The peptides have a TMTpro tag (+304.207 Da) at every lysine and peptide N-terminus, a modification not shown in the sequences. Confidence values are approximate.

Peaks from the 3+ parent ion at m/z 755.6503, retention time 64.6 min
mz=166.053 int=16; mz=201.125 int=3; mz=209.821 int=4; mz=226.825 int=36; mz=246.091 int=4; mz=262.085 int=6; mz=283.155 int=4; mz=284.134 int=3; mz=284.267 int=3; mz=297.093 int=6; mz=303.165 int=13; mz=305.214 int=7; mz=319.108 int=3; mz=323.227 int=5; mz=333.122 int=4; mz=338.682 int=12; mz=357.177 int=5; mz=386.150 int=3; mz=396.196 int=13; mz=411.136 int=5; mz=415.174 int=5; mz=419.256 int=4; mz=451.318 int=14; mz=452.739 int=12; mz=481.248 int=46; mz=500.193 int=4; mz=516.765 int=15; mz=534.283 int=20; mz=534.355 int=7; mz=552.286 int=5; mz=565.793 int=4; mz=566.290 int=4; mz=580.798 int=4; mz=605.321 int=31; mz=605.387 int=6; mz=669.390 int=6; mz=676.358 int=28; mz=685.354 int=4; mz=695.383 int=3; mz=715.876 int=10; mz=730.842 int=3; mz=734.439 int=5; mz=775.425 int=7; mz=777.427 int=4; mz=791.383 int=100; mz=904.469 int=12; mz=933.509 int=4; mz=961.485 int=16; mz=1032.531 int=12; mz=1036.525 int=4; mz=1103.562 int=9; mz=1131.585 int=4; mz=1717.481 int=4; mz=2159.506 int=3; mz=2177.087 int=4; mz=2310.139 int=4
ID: NDAADLGAAGGMGGMGGM(+15.99)GGMM(+15.99)
Assignment confidence: very low, 30%
Other contenders: NDAADLGAAGGMGGM(+15.99)GGMGGMM(+15.99) [very low, 30%]; NDAADLGAAGGM(+15.99)GGMGGMGGMM(+15.99) [very low, 25%]
Same sequence; the site is what is uncertain.
Precursor neutral mass: 2263.929 Da
Peak annotations for the leading candidate:
791.38	b5
605.32	b3
676.36	b4
534.28	b2
166.05	y1
961.49	b7
1032.53	b8
904.47	b6
1103.56	b9
305.21	cleaved tag
262.09	internal GGM(+15.99)
297.09	y2
357.18	internal ADLG
411.14	y4
246.09	internal GGM
419.26	b1
319.11	internal GGM(+15.99)G

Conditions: Digestion of the proteins employed trypsin. MS/MS acquired on Orbitrap Fusion Lumos.